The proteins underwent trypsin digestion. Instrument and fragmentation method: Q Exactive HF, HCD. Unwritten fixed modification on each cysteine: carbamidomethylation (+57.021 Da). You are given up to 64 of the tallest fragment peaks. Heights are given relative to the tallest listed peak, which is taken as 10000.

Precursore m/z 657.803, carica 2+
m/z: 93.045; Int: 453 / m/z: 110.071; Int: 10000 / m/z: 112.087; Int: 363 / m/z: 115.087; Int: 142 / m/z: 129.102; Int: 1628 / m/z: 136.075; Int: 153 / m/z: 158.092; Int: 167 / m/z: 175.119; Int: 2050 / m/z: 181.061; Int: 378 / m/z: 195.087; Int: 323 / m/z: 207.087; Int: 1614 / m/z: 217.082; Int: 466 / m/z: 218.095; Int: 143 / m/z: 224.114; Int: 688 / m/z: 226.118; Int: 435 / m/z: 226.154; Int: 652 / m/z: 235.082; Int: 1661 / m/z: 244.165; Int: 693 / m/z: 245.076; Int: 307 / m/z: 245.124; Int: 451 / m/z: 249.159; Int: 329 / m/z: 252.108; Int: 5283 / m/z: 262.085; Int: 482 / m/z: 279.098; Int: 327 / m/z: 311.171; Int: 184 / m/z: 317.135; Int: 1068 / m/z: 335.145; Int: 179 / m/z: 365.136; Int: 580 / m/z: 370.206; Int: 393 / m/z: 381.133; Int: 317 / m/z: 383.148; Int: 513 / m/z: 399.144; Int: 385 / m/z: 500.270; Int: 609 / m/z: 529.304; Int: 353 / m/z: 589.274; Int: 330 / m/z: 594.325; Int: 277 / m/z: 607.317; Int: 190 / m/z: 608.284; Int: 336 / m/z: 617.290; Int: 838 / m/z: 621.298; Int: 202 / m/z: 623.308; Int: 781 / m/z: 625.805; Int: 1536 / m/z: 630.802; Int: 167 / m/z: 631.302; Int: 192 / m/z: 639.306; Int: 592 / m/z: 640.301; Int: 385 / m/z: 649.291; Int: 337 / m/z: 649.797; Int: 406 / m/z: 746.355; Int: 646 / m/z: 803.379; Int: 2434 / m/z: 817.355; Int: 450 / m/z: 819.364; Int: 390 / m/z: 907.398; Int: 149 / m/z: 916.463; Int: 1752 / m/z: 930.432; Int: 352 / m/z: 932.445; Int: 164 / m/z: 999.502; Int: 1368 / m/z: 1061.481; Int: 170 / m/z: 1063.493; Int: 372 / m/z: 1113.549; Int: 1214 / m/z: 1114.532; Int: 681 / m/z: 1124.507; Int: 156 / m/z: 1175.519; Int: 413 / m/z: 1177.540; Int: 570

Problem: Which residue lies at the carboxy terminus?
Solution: Arginine, symbol R.

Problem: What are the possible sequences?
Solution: HNM(ox)LGGCPKER [99%]

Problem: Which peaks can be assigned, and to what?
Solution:
* 110.071 = immonium H
* 112.087 = immonium R-NH3
* 158.092 = y1-NH3
* 175.119 = y1
* 224.114 = a2
* 226.154 = int PK
* 235.082 = b2-NH3
* 252.108 = b2
* 262.085 = int NM(ox)
* 335.145 = b3-CH4SO
* 381.133 = b3-H2O
* 399.144 = b3
* 529.304 = y4
* 589.274 = y10^2
* 625.805 = precursor-CH4SO^2
* 649.291 = precursor-NH3^2
* 649.797 = precursor-NH3^2 iso1
* 746.355 = y6
* 803.379 = y7
* 916.463 = y8
* 999.502 = y9-CH4SO
* 1063.493 = y9
* 1113.549 = y10-CH4SO
* 1177.540 = y10

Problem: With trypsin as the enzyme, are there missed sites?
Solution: Missed cleavage count: 1; located after K9.

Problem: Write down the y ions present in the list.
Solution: y1, y4, y6, y7, y8, y9 and y10.